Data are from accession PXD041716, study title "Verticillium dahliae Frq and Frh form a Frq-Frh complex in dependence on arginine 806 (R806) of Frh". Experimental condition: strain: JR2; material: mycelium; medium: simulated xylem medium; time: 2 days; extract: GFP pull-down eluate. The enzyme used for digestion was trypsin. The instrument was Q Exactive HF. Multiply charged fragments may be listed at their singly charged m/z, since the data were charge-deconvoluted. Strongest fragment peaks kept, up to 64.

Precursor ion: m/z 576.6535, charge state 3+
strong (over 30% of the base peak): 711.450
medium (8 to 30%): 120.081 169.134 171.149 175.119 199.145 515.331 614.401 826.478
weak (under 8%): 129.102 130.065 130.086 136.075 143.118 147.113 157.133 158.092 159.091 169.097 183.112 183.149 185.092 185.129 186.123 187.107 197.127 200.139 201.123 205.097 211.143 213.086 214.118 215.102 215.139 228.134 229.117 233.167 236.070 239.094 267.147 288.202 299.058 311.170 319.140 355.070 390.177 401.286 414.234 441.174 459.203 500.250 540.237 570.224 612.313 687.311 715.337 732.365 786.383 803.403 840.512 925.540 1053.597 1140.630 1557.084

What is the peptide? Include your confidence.
VVFGNASGAVDPVNILR
Probability: 99%
Close rivals: none close

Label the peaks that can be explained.
y1 at 175.12 | y2 at 288.20 | y3 at 401.29 | y4 at 515.33 | y5 at 614.40 | y6 at 711.45 | y7 at 826.48 | y8 at 925.54 | y10 at 1053.60 | y11 at 1140.63 | b2 at 199.15 | b8 at 732.37 | b9 at 803.40 | y1-NH3 at 158.09 | b5-NH3 at 500.25 | b8-NH3 at 715.34 | b9-NH3 at 786.38 | a2 at 171.15 | internal-PV-CO at 169.13 | internal-DP-CO at 185.09 | internal-VN-CO at 186.12 | internal-VD-CO at 187.11 | internal-PV at 197.13 | internal-NI-CO at 200.14 | internal-FG at 205.10 | internal-DP at 213.09 | internal-VN at 214.12 | internal-VD at 215.10 | internal-NI at 228.13 | internal-PVN at 311.17 | internal-FGN at 319.14 | internal-FGNA at 390.18 | F immonium at 120.08

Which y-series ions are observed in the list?
y1, y2, y3, y4, y5, y6, y7, y8, y10 and y11.

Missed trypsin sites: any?
There are none.